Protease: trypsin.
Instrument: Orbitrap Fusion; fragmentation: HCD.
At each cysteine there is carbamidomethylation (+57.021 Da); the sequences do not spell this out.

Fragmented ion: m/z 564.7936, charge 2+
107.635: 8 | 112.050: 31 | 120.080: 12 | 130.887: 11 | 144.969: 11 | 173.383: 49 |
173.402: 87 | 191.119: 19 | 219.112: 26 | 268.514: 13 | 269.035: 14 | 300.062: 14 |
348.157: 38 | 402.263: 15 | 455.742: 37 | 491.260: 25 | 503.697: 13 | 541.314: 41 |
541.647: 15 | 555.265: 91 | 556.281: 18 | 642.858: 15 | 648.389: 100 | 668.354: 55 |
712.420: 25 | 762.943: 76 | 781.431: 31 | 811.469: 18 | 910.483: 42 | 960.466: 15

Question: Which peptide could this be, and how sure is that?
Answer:
1) FAELIHENR - 99%

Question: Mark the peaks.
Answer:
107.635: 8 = unknown | 112.050: 31 = unknown | 120.080: 12 = imm(F) | 130.887: 11 = unknown | 144.969: 11 = unknown | 173.383: 49 = unknown |
173.402: 87 = unknown | 191.119: 19 = a2 | 219.112: 26 = b2 | 268.514: 13 = unknown | 269.035: 14 = unknown | 300.062: 14 = unknown |
348.157: 38 = b3 | 402.263: 15 = unknown | 455.742: 37 = y7^2+ | 491.260: 25 = y8^2+ | 503.697: 13 = unknown | 541.314: 41 = unknown |
541.647: 15 = unknown | 555.265: 91 = y4 | 556.281: 18 = parent-NH3^2+ | 642.858: 15 = unknown | 648.389: 100 = unknown | 668.354: 55 = y5 |
712.420: 25 = unknown | 762.943: 76 = unknown | 781.431: 31 = y6 | 811.469: 18 = unknown | 910.483: 42 = y7 | 960.466: 15 = unknown

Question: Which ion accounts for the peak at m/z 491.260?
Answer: The ion at m/z 491.260 is y8^2+, corresponding to the last 8 residues (AELIHENR), charge 2+.

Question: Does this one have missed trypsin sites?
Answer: None were missed.